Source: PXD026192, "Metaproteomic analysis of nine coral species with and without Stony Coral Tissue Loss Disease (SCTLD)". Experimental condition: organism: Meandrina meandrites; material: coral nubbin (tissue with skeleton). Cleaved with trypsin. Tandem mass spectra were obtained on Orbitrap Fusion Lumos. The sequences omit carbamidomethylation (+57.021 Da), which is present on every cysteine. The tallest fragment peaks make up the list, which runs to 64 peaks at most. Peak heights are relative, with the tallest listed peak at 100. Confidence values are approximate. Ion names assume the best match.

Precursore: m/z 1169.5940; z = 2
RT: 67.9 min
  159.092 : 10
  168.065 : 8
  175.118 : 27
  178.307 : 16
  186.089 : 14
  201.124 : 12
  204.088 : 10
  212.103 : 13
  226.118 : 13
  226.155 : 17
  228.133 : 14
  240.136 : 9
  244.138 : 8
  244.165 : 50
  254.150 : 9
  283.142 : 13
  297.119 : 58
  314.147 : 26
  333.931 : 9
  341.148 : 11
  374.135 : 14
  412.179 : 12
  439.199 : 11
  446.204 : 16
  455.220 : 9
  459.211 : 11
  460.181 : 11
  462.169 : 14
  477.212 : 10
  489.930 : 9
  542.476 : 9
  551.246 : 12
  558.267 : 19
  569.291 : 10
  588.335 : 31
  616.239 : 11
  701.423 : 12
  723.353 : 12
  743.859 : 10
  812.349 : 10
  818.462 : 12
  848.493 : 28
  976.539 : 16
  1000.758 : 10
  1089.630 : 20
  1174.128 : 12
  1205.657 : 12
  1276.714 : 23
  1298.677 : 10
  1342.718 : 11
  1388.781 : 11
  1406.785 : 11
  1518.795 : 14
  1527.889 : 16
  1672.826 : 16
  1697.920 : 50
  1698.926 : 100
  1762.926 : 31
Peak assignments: y1 (175.118), y8 (848.493), y11 (1205.657), y12 (1276.714), y14 (1518.795), y16 (1762.926), b2 (186.089), b3 (314.147), b4 (477.212), b3-NH3 (297.119), b4-NH3 (460.181), b5-H2O (558.267), int AGV (228.133)
Likeliest peptide: QGQYVPM[Oxidation]EIAEQ[Deamidated]VAVIYAGVR, 0.85; else other, 0.15
Formula: C104H164N26O33S
Calculated mass: 2337.1675 Da
Precursor mass error: +2.5 ppm
Backbone bonds with an ion: 9 of 20
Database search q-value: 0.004